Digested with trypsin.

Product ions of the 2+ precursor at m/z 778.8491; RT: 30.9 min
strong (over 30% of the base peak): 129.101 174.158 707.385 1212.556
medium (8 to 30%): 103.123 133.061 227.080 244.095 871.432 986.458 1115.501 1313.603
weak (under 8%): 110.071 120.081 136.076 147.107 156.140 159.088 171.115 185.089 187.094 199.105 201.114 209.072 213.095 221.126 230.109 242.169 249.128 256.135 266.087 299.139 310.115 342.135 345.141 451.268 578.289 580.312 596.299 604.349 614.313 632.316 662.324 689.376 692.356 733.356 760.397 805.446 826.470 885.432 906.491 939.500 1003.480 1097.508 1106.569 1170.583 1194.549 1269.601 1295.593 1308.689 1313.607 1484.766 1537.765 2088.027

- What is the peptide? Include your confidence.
  DQTPEDYQEYLR (confident, 99%)

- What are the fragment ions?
  1212.56 y9; 244.10 b2; 986.46 y7; 871.43 y6; 1115.50 y8; 1313.60 y10; 345.14 b3; 1295.59 y10-H2O; 136.08 Imm-Y; 580.31 y4; 451.27 y3; 1194.55 y9-H2O